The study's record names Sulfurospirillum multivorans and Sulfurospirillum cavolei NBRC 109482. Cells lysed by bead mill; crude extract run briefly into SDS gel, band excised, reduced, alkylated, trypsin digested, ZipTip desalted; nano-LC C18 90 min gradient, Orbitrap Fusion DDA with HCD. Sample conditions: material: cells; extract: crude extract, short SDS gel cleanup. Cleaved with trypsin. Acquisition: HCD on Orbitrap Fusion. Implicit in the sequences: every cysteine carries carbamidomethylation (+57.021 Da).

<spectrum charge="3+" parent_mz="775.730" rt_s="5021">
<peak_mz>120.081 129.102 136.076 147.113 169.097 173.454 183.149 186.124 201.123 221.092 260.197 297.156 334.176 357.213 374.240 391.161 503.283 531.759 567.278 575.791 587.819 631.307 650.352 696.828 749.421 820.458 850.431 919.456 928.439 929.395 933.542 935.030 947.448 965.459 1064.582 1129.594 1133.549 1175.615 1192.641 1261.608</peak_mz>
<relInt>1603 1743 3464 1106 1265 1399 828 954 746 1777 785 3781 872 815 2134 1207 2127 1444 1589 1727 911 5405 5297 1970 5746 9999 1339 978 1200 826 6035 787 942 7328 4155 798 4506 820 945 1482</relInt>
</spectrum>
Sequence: YGLSSKDVDPAQMLAVFENLK
Chance of being right: 0.99
Lower-ranked matches: none in contention
Mods: none; Formula: C104H165N25O33S; Theoretical neutral mass: 2324.1722 Da; Explained intensity: 90%; Bonds covered: 15 of 20; Neutral mass: 2324.168 Da
Fragment matches: 820.458 is y(7), 965.459 is b(9), 933.542 is y(8), 749.421 is y(6), 631.307 is b(12)(2+), 650.352 is y(5), 1133.549 is b(11), 1064.582 is y(9), 297.156 is int PAQ, 136.076 is Imm-Y, 374.240 is y(3), 503.283 is y(4), 696.828 is b(13)(2+), 221.092 is b(2), 129.102 is y(1)-H2O, 120.081 is Imm-F, 567.278 is b(11)(2+), 1261.608 is b(12), 531.759 is b(10)(2+), 850.431 is b(8), 169.097 is int PA, 391.161 is int FEN, 147.113 is y(1), 1192.641 is y(10), 947.448 is b(9)-H2O, 587.819 is y(10)-H2O(2+), 334.176 is b(3), 1175.615 is y(10)-NH3, 357.213 is y(3)-NH3, 260.197 is y(2), 201.123 is int LS